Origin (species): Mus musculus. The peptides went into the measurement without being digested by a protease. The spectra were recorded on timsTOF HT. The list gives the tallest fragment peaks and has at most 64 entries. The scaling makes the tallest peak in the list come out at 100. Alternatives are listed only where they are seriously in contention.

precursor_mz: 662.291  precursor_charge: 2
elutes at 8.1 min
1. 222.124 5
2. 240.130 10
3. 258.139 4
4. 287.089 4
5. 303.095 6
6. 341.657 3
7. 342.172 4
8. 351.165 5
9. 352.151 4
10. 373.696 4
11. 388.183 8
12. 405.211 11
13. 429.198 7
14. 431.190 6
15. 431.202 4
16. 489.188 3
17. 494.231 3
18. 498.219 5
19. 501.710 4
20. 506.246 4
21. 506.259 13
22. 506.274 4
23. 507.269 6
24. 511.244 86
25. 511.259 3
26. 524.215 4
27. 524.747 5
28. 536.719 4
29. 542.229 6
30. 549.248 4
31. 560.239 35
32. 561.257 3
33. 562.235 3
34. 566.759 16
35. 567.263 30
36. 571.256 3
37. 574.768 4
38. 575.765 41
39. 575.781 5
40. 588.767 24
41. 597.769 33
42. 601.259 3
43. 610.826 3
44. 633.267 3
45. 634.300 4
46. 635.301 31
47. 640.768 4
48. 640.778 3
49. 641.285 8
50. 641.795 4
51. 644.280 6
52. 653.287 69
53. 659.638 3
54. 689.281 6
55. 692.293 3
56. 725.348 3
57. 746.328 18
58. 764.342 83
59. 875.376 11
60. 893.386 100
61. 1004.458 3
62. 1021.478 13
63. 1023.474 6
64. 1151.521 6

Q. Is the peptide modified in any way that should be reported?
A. Reportable modification: yes; acetylation on the N-terminus.

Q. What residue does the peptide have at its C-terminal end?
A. The residue is glutamate (E).

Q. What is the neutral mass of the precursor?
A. Using (m/z − 1.00728) × 2, the mass is 1322.567 Da.

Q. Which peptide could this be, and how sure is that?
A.
  (ac)-MEKEEETTRE: very high

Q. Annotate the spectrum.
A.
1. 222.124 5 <?>
2. 240.130 10 <?>
3. 258.139 4 <?>
4. 287.089 4 <?>
5. 303.095 6 <?>
6. 341.657 3 <?>
7. 342.172 4 <?>
8. 351.165 5 <?>
9. 352.151 4 <?>
10. 373.696 4 <?>
11. 388.183 8 <y3-NH3>
12. 405.211 11 <y3>
13. 429.198 7 <?>
14. 431.190 6 <b3>
15. 431.202 4 <?>
16. 489.188 3 <?>
17. 494.231 3 <?>
18. 498.219 5 <?>
19. 501.710 4 <b8-H2O++>
20. 506.246 4 <?>
21. 506.259 13 <y4>
22. 506.274 4 <?>
23. 507.269 6 <?>
24. 511.244 86 <y8++>
25. 511.259 3 <?>
26. 524.215 4 <?>
27. 524.747 5 <?>
28. 536.719 4 <?>
29. 542.229 6 <b4-H2O>
30. 549.248 4 <?>
31. 560.239 35 <b4>
32. 561.257 3 <?>
33. 562.235 3 <?>
34. 566.759 16 <y9-H2O++>
35. 567.263 30 <?>
36. 571.256 3 <?>
37. 574.768 4 <?>
38. 575.765 41 <y9++>
39. 575.781 5 <?>
40. 588.767 24 <b9++>
41. 597.769 33 <?>
42. 601.259 3 <?>
43. 610.826 3 <?>
44. 633.267 3 <?>
45. 634.300 4 <?>
46. 635.301 31 <y5>
47. 640.768 4 <?>
48. 640.778 3 <?>
49. 641.285 8 <?>
50. 641.795 4 <?>
51. 644.280 6 <?>
52. 653.287 69 <prec-H2O++>
53. 659.638 3 <?>
54. 689.281 6 <b5>
55. 692.293 3 <?>
56. 725.348 3 <?>
57. 746.328 18 <y6-H2O>
58. 764.342 83 <y6>
59. 875.376 11 <y7-H2O>
60. 893.386 100 <y7>
61. 1004.458 3 <y8-NH3>
62. 1021.478 13 <y8>
63. 1023.474 6 <?>
64. 1151.521 6 <?>

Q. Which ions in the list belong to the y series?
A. y3, y4, y5, y6, y7, y8 and y9.

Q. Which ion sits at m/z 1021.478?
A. The peak at m/z 1021.478 is assigned to y8, which represents the last 8 residues (KEEETTRE), charge 1+.

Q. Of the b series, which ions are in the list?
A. b3, b4, b5 and b9.